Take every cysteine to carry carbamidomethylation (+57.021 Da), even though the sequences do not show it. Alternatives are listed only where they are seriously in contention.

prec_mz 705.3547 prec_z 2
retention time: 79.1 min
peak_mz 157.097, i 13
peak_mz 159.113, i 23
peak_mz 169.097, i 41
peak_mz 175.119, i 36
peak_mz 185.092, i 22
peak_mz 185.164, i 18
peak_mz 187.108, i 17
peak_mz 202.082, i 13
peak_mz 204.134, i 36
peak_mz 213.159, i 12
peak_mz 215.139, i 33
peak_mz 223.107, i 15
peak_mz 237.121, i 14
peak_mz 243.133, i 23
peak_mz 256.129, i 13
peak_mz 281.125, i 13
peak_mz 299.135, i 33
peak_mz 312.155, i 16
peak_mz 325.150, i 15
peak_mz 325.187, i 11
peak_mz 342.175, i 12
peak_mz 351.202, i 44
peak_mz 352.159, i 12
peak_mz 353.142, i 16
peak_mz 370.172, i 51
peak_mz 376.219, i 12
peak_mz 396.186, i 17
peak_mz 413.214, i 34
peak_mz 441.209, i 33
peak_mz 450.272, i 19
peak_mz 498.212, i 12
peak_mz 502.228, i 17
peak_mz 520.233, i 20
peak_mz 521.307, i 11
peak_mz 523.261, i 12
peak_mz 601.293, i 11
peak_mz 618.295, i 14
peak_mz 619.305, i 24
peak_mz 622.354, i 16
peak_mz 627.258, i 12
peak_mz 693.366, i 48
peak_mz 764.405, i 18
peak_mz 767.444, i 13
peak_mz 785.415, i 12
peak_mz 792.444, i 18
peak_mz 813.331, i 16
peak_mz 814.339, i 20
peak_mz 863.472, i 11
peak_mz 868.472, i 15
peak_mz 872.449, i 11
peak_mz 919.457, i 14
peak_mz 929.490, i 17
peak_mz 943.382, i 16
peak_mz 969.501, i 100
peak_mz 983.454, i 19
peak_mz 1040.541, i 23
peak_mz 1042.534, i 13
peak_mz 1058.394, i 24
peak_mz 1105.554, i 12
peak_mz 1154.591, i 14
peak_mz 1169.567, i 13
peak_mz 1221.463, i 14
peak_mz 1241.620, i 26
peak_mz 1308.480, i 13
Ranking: {"APSNAPSYTAVFGK": 0.99}
Modifications: none
Formula: C64H96N16O20
Theoretical neutral mass: 1408.6987 Da
Share of listed intensity explained: 46%
Backbone bonds with an ion: 11 of 13
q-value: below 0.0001
Protein match: 1-deoxy-D-xylulose-5-phosphate synthase (dxs, Q5LX42)
Position in protein: 319-332
Organism: Ruegeria pomeroyi
Precursor neutral mass: 1408.695 Da
Stretches of unproven order: A1-P2, G13-K14
Peak labels:
169.097: b2
187.108: y2-NH3
204.134: y2
256.129: b3
281.125: int(PSN-H2O)
299.135: int(PSN)
342.175: a4
351.202: y3
352.159: b4-H2O
353.142: b4-NH3
370.172: b4
413.214: a5
441.209: b5
450.272: y4
521.307: y5
619.305: int(PSYTAV)
622.354: y6
785.415: y7
872.449: y8
969.501: y9
1040.541: y10
1154.591: y11
1241.620: y12

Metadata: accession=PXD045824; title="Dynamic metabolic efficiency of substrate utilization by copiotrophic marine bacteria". The study covers Alteromonas macleodii and Ruegeria pomeroyi DSS-3. Enzyme used for proteolysis: trypsin. The mass spectrometer used for acquisition was Orbitrap Fusion.